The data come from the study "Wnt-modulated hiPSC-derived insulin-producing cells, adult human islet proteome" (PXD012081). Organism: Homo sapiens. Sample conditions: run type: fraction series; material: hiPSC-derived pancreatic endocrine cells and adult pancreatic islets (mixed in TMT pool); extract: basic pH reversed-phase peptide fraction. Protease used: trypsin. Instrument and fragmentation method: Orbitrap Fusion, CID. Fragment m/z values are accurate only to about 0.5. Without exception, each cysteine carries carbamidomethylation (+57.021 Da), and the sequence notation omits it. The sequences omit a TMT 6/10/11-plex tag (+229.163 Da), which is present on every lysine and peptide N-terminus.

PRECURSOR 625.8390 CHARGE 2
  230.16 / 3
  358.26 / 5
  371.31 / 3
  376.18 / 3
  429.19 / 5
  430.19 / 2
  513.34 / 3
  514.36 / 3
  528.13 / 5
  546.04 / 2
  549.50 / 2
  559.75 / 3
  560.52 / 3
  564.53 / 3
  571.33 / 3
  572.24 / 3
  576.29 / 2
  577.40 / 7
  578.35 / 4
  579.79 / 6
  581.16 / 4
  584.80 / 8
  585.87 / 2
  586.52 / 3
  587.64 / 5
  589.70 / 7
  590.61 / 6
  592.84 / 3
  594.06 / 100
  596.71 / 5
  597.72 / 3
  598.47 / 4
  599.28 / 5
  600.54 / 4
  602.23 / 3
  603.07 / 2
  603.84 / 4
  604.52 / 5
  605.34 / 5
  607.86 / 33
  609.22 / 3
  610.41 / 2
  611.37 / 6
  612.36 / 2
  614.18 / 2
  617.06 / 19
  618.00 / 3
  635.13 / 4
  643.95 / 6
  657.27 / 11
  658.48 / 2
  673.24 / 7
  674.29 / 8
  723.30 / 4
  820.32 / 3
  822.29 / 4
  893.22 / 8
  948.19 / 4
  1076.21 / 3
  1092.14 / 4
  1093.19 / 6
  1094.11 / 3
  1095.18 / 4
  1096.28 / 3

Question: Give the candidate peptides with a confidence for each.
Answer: QAVEYQQR
Conf.: very strong, 99%
Alternatives: -

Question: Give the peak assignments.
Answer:
429.19  b2
528.13  b3
594.06  y4
657.27  b4
723.30  y5
820.32  b5
822.29  y6
893.22  y7

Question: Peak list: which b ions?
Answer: b2, b3, b4 and b5.

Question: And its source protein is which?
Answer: Vacuolar protein sorting-associated protein 8 homolog (VPS8, Q8N3P4), residues 804 to 811.

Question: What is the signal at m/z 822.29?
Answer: m/z: 822.29 | Ion: y6 | Description: the last 6 residues (VEYQQR), charge 1+